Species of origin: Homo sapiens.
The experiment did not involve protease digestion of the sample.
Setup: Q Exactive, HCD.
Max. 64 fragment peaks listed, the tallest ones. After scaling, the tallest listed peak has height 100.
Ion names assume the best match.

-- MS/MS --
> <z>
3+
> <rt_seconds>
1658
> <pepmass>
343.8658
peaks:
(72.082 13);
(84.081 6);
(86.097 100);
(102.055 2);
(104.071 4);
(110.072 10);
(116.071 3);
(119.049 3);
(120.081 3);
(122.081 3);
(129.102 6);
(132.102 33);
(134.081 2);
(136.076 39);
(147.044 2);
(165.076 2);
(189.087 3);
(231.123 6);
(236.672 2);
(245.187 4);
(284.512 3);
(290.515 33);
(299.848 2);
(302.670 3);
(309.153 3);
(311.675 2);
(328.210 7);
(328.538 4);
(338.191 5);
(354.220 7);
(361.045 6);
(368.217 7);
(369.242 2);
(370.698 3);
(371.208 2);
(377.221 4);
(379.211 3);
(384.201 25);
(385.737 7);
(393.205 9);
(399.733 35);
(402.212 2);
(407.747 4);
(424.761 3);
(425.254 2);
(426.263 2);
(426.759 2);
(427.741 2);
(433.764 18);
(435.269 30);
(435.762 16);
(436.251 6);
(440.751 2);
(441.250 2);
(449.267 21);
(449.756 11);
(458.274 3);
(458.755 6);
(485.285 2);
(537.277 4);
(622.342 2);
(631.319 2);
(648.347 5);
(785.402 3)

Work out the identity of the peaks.
y1 = 132.102 | y2 = 245.187 | y6 2+ = 369.242 | y7 2+ = 433.764 | b5 = 648.347 | b6 = 785.402 | b6 2+ = 393.205 | y7-H2O 2+ = 424.761 | y7-NH3 2+ = 425.254 | b5-NH3 = 631.319 | b6-H2O 2+ = 384.201 | prec-NH3 3+ = 338.191 | int. ERAK = 485.285 | imm(K-NH3) = 84.081 | imm(L/I) = 86.097 | imm(E) = 102.055 | imm(H) = 110.072 | imm(Y) = 136.076

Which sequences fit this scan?
YERAKHIL (99%)

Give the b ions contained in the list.
b5 and b6.

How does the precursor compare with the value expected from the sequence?
theoretical_mz=343.8662; error=-1.1 ppm.

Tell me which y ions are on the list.
y1, y2, y6 and y7.